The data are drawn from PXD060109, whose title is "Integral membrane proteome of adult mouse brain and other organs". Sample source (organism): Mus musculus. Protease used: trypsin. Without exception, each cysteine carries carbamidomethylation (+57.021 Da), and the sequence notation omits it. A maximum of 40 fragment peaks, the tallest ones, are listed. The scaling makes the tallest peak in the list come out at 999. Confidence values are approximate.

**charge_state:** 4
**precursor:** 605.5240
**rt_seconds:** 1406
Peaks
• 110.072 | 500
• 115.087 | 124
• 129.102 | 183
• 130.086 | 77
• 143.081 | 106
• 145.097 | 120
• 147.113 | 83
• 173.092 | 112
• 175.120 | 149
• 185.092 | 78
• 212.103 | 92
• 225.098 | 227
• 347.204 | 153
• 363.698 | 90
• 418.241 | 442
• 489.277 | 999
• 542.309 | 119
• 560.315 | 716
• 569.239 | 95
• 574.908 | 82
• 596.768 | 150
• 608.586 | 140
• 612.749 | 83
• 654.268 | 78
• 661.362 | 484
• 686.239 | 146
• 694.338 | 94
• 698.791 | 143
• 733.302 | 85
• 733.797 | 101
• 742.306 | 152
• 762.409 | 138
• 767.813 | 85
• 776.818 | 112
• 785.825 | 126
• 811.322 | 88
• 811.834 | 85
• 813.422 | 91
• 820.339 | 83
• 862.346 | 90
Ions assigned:
imm(H)	110.072
AA-CO internal	115.087
AA internal	143.081
AT-CO internal	145.097
AT internal	173.092
y1	175.120
b2	225.098
y3	347.204
y4	418.241
y5	489.277
y6-H2O	542.309
y6	560.315
b12²⁺	612.749
b13-H2O²⁺	654.268
y7	661.362
b7	686.239
b14²⁺	698.791
b15-H2O²⁺	733.302
b15-NH3²⁺	733.797
b15²⁺	742.306
y8	762.409
b16-H2O²⁺	776.818
b16²⁺	785.825
b17-H2O²⁺	820.339
Putative IDs:
  HSDSGSDSKHDATASSSTTAAATAR (prob. 99%)
Molecular formula: C93H151N33O43; Matched intensity: 77%; Backbone bonds with an ion: 13 of 24; Source protein: Protein bassoon (Bsn, O88737); Species: Mus musculus; Observed mass: 2418.067 Da